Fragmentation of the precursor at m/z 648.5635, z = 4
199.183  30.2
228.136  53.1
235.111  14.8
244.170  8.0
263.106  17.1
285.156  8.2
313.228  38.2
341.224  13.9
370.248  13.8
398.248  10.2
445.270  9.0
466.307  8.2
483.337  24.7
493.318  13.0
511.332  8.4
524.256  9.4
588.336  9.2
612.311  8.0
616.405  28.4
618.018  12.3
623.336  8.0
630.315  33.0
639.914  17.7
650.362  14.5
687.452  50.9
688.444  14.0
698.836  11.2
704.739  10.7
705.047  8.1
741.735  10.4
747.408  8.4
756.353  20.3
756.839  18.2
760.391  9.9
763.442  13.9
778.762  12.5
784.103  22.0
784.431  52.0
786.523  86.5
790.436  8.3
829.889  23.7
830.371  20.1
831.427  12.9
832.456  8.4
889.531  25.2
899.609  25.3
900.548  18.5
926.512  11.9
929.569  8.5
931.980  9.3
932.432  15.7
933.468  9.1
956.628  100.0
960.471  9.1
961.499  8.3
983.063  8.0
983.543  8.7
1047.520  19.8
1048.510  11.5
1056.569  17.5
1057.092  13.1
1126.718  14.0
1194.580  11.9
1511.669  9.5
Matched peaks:
* 524.256 = y9++
* 623.336 = y5+
* 630.315 = b6+
* 698.836 = y12++
* 760.391 = y6+
* 831.427 = y7+
* 933.468 = b9+
* 960.471 = y8+
* 1047.520 = y9+
* 1194.580 = y10+
* 1511.669 = y13+
Peptide matches:
1) DKDASIVGFFDDSFSEAHSEFLK, good
PTMs: none
Elemental formula: C117H167N27O40
Mass error: +14.9 ppm
Share of listed intensity explained: 12%
Bond coverage: 10 of 22
From protein: Protein disulfide-isomerase A3 (PDIA3, P30101)
Order taken from the database: D1-I6, V7-F9, D12-S13, S19-K23

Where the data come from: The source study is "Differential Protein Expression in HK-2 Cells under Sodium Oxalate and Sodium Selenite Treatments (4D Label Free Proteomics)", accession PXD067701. The sample derives from Homo sapiens. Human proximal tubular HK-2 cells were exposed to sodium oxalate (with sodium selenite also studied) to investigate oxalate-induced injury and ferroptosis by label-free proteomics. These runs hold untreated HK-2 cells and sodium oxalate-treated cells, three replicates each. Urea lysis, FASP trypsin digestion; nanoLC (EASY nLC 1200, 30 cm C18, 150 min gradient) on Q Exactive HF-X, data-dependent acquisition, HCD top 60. Recorded for this sample: strain: HK-2; material: cells; treatment: sodium oxalate. The protein sample was treated with trypsin for digestion. Spectra were acquired by HCD fragmentation.